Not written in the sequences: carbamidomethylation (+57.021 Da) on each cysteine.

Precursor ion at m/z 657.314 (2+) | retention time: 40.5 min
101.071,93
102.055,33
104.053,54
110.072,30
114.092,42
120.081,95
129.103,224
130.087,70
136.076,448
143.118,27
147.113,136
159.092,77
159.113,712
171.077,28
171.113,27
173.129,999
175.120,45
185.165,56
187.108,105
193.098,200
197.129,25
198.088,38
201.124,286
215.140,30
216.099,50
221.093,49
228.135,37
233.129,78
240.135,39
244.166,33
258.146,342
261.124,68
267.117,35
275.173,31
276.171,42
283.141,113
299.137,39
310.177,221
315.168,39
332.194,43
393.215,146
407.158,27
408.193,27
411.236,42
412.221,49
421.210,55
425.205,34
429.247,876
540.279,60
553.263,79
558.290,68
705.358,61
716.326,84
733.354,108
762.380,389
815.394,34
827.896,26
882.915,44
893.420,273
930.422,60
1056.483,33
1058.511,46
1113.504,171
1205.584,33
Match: SLGYMGFEPGQK
ID confidence: confident
Runners-up: none
PTMs: none; Intensity explained: 70%; Bond coverage: 10 of 11; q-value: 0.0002; Observed mass: 1312.613 Da; Residues the ladder does not order: S1-L2
Identified fragments: 101.071 imm. Q, 102.055 imm. E, 104.053 imm. M, 120.081 imm. F, 129.103 y1-H2O, 130.087 y1-NH3, 136.076 imm. Y, 143.118 LG-CO internal, 147.113 y1, 171.113 LG internal, 173.129 a2, 193.098 GY-CO internal, 201.124 b2, 221.093 GY internal, 240.135 b3-H2O, 258.146 b3, 275.173 y2, 283.141 PGQ internal, 315.168 y3-NH3, 332.194 y3, 393.215 a4, 411.236 y4-H2O, 412.221 y4-NH3, 421.210 b4, 429.247 y4, 540.279 y5-H2O, 558.290 y5, 705.358 y6, 762.380 y7, 893.420 y8, 1056.483 y9, 1113.504 y10

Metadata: The sample: organism: mouse cecal microbiota; treatment: 100% U-13C glucose labelling; medium: deoxygenated M9 medium with 0.3 g/L sodium thioglycolate; setting: anaerobic incubation. Proteins were proteolysed with trypsin. The mass spectrometer used was Orbitrap Fusion Lumos, with HCD as the fragmentation method.